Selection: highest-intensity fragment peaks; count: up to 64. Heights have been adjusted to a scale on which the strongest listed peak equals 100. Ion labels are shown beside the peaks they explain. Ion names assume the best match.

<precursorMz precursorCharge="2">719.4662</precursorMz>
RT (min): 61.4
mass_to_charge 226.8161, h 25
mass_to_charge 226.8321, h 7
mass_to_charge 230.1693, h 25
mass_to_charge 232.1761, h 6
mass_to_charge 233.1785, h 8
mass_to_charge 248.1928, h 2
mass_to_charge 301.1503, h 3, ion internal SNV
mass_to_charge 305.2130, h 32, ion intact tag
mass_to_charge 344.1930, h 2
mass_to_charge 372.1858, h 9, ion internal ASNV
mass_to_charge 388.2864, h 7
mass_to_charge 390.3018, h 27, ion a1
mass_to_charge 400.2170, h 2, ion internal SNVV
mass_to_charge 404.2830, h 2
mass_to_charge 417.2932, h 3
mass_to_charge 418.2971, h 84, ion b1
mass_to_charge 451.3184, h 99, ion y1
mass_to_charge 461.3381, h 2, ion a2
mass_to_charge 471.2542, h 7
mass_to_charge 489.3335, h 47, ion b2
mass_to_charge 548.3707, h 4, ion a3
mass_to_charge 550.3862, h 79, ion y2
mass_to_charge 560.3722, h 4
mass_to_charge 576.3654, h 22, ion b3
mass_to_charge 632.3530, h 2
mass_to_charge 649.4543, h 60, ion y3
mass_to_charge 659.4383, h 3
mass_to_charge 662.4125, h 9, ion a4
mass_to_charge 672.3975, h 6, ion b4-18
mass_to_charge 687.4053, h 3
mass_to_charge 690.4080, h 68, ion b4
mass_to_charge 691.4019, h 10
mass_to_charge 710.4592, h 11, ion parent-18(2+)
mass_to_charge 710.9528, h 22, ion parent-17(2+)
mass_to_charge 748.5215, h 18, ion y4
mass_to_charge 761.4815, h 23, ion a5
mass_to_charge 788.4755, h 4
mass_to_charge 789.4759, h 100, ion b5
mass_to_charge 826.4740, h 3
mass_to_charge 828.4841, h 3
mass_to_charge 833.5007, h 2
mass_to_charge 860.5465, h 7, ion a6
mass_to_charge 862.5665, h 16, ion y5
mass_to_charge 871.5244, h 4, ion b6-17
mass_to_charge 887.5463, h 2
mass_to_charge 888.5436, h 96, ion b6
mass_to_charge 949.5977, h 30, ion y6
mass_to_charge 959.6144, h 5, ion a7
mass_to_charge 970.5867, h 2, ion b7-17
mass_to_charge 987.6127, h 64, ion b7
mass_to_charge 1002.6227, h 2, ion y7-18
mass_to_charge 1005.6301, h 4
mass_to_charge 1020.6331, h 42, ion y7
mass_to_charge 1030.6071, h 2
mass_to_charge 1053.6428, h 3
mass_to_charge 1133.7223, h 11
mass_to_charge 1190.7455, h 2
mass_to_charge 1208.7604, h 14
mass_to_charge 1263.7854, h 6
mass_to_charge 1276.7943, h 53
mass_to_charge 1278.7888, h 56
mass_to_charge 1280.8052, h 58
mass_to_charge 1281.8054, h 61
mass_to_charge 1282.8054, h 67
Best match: (tmtpro)-LASNVVVK(tmtpro) [99%]
PTMs: a TMTpro tag on the N-terminus and a TMTpro tag on K8 | Calculated monoisotopic mass: 1436.9212 Da | Intensity explained: 68% | Backbone bonds with an ion: 7 of 7 | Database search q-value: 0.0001 | From protein: Probable transaldolase (tal, Q6MRM6) | Residues whose order the peaks leave open: none

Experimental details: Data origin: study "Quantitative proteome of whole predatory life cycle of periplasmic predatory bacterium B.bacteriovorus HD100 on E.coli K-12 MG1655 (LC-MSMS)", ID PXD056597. Sample: Bdellovibrio bacteriovorus HD100. Sample conditions: strain: HD100 and K-12 MG1655; material: cell pellet; genotype: wild type; medium: Ca/HEPES buffer. Enzymatic digestion was performed using trypsin. Acquisition instrument: Orbitrap Fusion Lumos.